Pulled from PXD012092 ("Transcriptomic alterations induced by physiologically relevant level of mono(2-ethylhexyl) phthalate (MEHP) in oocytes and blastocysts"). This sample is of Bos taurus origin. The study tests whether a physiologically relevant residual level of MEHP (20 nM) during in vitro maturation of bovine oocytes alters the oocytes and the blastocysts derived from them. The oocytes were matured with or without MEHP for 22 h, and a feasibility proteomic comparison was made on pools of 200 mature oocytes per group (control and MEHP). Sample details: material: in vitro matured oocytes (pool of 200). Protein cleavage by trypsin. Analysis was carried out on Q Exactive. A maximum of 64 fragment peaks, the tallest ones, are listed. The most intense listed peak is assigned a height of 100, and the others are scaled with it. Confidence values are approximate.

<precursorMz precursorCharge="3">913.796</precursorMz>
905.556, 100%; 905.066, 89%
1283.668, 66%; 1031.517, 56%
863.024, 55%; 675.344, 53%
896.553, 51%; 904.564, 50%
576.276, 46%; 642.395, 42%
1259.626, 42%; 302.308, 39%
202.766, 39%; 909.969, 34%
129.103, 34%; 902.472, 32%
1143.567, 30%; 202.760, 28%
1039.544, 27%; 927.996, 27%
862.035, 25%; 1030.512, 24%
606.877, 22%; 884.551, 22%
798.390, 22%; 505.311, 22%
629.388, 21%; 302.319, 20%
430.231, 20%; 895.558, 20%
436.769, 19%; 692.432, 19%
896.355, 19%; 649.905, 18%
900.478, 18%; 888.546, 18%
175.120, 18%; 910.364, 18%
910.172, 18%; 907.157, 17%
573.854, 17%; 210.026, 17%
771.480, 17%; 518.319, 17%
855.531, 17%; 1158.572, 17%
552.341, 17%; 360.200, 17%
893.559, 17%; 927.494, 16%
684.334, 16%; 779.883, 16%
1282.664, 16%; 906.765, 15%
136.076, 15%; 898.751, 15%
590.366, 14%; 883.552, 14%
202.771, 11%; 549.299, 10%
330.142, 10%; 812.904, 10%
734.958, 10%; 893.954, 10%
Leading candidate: VAMKHPSAVTAC[+57.0215]NLDLENLVTDANR (confidence 90%)
Formula: C114H191N35O39S2; Calculated monoisotopic mass: 2738.3480 Da; Intensity explained: 18%; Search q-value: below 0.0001; Precursor neutral mass: 2738.366 Da
Assigned peaks:
905.556, 100% "unknown"; 905.066, 89% "unknown"
1283.668, 66% "unknown"; 1031.517, 56% "y9"
863.024, 55% "unknown"; 675.344, 53% "y6"
896.553, 51% "unknown"; 904.564, 50% "unknown"
576.276, 46% "y5"; 642.395, 42% "unknown"
1259.626, 42% "y11"; 302.308, 39% "unknown"
202.766, 39% "unknown"; 909.969, 34% "unknown"
129.103, 34% "unknown"; 902.472, 32% "y8"
1143.567, 30% "unknown"; 202.760, 28% "unknown"
1039.544, 27% "unknown"; 927.996, 27% "unknown"
862.035, 25% "unknown"; 1030.512, 24% "unknown"
606.877, 22% "unknown"; 884.551, 22% "unknown"
798.390, 22% "b15(2+)"; 505.311, 22% "unknown"
629.388, 21% "unknown"; 302.319, 20% "unknown"
430.231, 20% "unknown"; 895.558, 20% "unknown"
436.769, 19% "unknown"; 692.432, 19% "unknown"
896.355, 19% "unknown"; 649.905, 18% "unknown"
900.478, 18% "unknown"; 888.546, 18% "unknown"
175.120, 18% "y1"; 910.364, 18% "unknown"
910.172, 18% "unknown"; 907.157, 17% "unknown"
573.854, 17% "unknown"; 210.026, 17% "unknown"
771.480, 17% "unknown"; 518.319, 17% "unknown"
855.531, 17% "unknown"; 1158.572, 17% "unknown"
552.341, 17% "unknown"; 360.200, 17% "y3"
893.559, 17% "unknown"; 927.494, 16% "unknown"
684.334, 16% "b13(2+)"; 779.883, 16% "unknown"
1282.664, 16% "unknown"; 906.765, 15% "unknown"
136.076, 15% "unknown"; 898.751, 15% "unknown"
590.366, 14% "unknown"; 883.552, 14% "unknown"
202.771, 11% "unknown"; 549.299, 10% "b5-H2O"
330.142, 10% "unknown"; 812.904, 10% "unknown"
734.958, 10% "unknown"; 893.954, 10% "unknown"